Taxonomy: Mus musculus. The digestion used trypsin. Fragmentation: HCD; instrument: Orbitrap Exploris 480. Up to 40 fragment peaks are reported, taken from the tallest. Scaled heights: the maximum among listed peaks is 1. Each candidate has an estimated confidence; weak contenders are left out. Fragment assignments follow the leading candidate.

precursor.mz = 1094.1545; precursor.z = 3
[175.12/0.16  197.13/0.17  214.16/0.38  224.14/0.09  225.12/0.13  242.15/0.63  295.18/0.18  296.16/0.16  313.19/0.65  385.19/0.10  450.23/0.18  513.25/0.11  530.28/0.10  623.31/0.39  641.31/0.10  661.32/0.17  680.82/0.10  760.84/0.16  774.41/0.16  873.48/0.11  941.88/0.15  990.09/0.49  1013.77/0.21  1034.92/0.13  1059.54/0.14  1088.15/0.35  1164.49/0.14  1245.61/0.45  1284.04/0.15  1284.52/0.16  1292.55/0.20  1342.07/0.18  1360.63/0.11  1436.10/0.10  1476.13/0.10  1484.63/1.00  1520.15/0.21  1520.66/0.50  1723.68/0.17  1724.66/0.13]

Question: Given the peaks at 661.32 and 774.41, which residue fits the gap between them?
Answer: Here the gap is 113.09, a match for leucine or isoleucine (L/I) with its residue mass of 113.08.

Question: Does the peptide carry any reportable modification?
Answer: Yes, it bears carbamidomethylation on C14, carbamidomethylation on C17 and deamidation on N18.

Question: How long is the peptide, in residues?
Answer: It contains 29 residues.

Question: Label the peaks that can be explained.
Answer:
ion	m/z
y1	175.12
y5	661.32
y6	774.41
y7	873.48
y9	1059.54
y9++	530.28
y11	1245.61
y11++	623.31
y12	1360.63
y12++	680.82
y13	1520.66
y13++	760.84
y16++	941.88
y18++	1034.92
y20++	1164.49
y22++	1292.55
y23++	1342.07
y25++	1436.10
y26++	1484.63
y26+++	990.09
y27++	1520.15
y27+++	1013.77
b2	242.15
b3	313.19
y22-NH3++	1284.04
y26-NH3++	1476.13
b2-H2O	224.14
b2-NH3	225.12
b3-H2O	295.18
b3-NH3	296.16
b5-NH3	450.23
a2	214.16
precursor-H2O+++	1088.15
int. PGMV	385.19
int. PGMVQ	513.25
int. PGMVQQ	641.31

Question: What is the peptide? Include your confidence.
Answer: QLAPGMVQQMQSVC[Carbamidomethyl]SDC[Carbamidomethyl]N[Deamidated]GEGEVINEKDR
Probability correct: 99%